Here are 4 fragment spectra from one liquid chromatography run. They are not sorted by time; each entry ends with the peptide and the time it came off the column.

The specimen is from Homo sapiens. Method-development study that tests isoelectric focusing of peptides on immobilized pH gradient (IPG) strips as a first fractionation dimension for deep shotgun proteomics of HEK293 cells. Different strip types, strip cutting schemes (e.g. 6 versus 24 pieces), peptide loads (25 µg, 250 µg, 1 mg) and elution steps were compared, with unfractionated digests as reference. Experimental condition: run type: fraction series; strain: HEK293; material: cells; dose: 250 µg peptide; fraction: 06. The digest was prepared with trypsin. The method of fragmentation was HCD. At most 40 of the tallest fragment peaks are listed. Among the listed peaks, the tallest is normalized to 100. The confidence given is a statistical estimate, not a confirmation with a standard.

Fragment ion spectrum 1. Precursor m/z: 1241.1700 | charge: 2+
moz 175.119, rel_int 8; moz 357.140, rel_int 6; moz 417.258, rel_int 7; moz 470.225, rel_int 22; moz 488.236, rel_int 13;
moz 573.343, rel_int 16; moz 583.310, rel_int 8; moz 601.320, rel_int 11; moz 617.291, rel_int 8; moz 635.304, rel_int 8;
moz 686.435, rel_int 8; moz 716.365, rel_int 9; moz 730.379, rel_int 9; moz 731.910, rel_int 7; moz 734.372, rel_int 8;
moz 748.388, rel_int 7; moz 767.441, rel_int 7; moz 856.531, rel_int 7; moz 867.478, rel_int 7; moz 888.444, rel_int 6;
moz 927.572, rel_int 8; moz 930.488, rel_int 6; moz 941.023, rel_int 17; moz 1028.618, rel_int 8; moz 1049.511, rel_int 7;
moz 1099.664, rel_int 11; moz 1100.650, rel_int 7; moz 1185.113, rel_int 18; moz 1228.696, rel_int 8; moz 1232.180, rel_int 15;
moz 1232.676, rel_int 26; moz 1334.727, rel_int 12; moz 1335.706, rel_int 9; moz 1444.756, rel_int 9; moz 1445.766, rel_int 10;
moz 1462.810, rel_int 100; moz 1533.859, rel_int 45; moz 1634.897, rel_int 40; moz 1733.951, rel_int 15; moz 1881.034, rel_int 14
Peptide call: ISGETIFVTAPHEATAGIIGVNRK
Match probability: 99%
Assigned peaks: y3 at 417.258 | b5-H2O at 470.225 | b5 at 488.236 | y5 at 573.343 | b6-H2O at 583.310 | b6 at 601.320 | y6 at 686.435 | b7-H2O at 730.379 | y14^2 at 731.910 | b7 at 748.388 | y15^2 at 767.441 | y8 at 856.531 | y17^2 at 867.478 | y9 at 927.572 | b9-H2O at 930.488 | y18^2 at 941.023 | y10 at 1028.618 | y11 at 1099.664 | y12 at 1228.696 | p-H2O^2 at 1232.180 | p-NH3^2 at 1232.676 | y14-NH3 at 1445.766 | y14 at 1462.810 | y15 at 1533.859 | y16 at 1634.897 | y17 at 1733.951 | y18 at 1881.034
tR = 110.2 min

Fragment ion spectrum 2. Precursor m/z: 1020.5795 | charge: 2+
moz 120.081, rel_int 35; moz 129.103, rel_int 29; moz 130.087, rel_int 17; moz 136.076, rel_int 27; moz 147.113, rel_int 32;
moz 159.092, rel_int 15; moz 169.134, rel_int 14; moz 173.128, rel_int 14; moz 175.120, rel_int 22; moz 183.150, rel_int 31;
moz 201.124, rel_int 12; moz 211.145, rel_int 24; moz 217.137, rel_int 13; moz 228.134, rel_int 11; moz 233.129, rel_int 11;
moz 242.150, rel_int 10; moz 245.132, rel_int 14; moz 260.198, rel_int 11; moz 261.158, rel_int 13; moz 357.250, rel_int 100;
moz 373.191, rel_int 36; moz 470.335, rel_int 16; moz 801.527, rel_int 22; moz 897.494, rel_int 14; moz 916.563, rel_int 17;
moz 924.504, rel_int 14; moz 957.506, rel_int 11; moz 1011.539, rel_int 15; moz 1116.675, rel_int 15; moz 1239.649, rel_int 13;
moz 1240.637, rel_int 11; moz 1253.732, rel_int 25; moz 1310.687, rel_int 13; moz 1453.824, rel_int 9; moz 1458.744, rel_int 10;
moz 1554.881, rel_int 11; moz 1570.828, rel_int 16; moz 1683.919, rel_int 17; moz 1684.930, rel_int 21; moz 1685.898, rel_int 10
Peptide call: LMQITSLHSLN[Deamidated]AFLLPIK
Match probability: 99%
Assigned peaks: imm. F at 120.081 | y1-H2O at 129.103 | y1-NH3 at 130.087 | y1 at 147.113 | internal-SL-CO at 173.128 | internal-LP-CO at 183.150 | internal-SL at 201.124 | internal-LP at 211.145 | a2 at 217.137 | internal-QI at 242.150 | b2 at 245.132 | y2 at 260.198 | y3 at 357.250 | b3 at 373.191 | y4 at 470.335 | y7 at 801.527 | y8 at 916.563 | b8 at 924.504 | b9 at 1011.539 | y10 at 1116.675 | b11 at 1239.649 | y11 at 1253.732 | b12 at 1310.687 | y13 at 1453.824 | y14 at 1554.881 | b14 at 1570.828 | b15 at 1683.919 | b15 iso1 at 1684.930
tR = 167.8 min

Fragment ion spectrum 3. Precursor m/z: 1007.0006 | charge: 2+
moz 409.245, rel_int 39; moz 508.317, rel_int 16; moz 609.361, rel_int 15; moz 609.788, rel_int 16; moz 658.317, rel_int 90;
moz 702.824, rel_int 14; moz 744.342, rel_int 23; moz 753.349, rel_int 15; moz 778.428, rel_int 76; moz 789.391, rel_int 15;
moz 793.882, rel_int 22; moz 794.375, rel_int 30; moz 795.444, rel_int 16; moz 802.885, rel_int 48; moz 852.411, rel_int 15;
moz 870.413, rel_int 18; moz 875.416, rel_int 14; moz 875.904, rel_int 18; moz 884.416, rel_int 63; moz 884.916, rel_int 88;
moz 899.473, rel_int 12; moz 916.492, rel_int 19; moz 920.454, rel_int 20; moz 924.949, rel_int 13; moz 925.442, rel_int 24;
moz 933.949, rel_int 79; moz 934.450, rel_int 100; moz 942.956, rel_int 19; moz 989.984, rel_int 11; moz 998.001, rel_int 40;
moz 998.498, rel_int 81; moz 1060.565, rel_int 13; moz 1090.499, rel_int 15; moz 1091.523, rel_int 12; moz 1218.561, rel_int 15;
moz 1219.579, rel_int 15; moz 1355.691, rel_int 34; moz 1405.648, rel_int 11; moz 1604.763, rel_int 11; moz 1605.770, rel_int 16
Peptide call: KREEDGHTHQWTVYVK
Match probability: 99%
Assigned peaks: y3 at 409.245 | y4 at 508.317 | y5 at 609.361 | b10^2 at 609.788 | b5 at 658.317 | b11^2 at 702.824 | b12-H2O^2 at 744.342 | b12^2 at 753.349 | b13-H2O^2 at 793.882 | b13-NH3^2 at 794.375 | y6 at 795.444 | b13^2 at 802.885 | b14-H2O^2 at 875.416 | b14-NH3^2 at 875.904 | b14^2 at 884.416 | b14^2 iso1 at 884.916 | b15-H2O^2 at 924.949 | b15-NH3^2 at 925.442 | b15^2 at 933.949 | y15-NH3^2 at 934.450 | y15^2 at 942.956 | p-H2O^2 at 998.001 | p-NH3^2 at 998.498 | y8 at 1060.565 | b9 at 1090.499 | b10 at 1218.561 | y11 at 1355.691 | b13 at 1604.763 | b13 iso1 at 1605.770
tR = 40.0 min

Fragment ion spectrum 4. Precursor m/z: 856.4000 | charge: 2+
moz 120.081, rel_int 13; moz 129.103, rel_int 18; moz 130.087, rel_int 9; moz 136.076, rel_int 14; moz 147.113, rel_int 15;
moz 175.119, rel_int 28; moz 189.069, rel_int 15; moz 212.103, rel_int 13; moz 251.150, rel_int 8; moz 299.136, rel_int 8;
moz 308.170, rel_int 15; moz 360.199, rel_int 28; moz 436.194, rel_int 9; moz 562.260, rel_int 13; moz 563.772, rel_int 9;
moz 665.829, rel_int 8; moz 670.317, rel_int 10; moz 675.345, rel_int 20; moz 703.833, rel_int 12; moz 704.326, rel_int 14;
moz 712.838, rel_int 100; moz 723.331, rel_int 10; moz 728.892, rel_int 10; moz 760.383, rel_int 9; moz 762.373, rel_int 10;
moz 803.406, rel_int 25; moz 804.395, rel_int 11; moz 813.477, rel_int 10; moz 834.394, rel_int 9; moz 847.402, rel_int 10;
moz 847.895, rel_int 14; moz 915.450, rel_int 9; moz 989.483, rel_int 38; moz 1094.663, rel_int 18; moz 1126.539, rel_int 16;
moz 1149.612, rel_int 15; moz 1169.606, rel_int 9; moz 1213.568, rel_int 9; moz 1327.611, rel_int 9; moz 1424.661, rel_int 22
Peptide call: MGVPNSHWQLSDANR
Match probability: 99%
Assigned peaks: y1 at 175.119 | b2 at 189.069 | internal-PN at 212.103 | internal-PNS at 299.136 | y3 at 360.199 | internal-PNSH at 436.194 | y5 at 562.260 | y9^2 at 563.772 | y6 at 675.345 | y12-H2O^2 at 703.833 | y12-NH3^2 at 704.326 | y12^2 at 712.838 | b7 at 723.331 | y13^2 at 762.373 | y7 at 803.406 | p-H2O^2 at 847.402 | p-NH3^2 at 847.895 | y8 at 989.483 | y9 at 1126.539 | y10 at 1213.568 | y11 at 1327.611 | y12 at 1424.661
tR = 72.4 min